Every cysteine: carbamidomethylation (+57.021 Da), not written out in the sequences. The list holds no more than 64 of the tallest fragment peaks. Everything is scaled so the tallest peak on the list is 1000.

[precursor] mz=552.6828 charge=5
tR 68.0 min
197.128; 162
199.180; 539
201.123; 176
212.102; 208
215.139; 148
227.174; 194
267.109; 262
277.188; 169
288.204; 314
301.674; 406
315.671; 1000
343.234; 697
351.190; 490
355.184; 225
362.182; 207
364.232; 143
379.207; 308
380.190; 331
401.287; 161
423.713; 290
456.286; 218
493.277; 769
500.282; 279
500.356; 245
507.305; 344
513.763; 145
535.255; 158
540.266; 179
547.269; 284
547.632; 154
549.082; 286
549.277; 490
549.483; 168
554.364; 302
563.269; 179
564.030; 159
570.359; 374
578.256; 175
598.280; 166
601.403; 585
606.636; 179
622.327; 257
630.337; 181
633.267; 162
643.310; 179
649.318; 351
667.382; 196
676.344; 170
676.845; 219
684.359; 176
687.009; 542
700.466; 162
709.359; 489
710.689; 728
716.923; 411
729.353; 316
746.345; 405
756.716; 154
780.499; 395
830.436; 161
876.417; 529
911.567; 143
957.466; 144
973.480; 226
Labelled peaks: 379.207: y3 +FGR; 507.305: y4 +K; 622.327: y5 +D; 709.359: y6 +S; 355.184: y6^2+; 423.713: y7^2+ +H; 973.480: y16^2+; 649.318: y16^3+; 687.009: y17^3+ +L; 710.689: y18^3+ +A; 267.109: b2 +HE; 380.190: b3 +I; 493.277: b4 +L; 630.337: b5 +H; 315.671: b5^2+; 351.190: b6^2+ +A; 684.359: b17^3+; 957.466: y8-H2O; 362.182: b3-H2O; 513.763: b9-H2O^2+; 549.082: precursor-H2O^5+; 549.277: precursor-NH3^5+; 197.128: int TL-H2O; 199.180: int IL-CO; 215.139: int TL; 227.174: int IL; 364.232: int ILH; 549.483: precursor-NH3^5+ isotope
Putative peptide: HEILHALETLDRLDQEHSDKFGR
Posterior probability: 0.99
Modified residues: none
Molecular formula: C119H187N37O39
Calculated monoisotopic mass: 2758.3787 Da
Mass error: -0.4 ppm
Share of listed intensity explained: 51%
Protein match: Homeobox-containing protein 1 (HMBOX1, Q6NT76)
Precursor neutral mass: 2758.378 Da

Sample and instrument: The sample under study is from Homo sapiens. The sample: method: label-free. Proteolysis: trypsin. Fragmentation by HCD.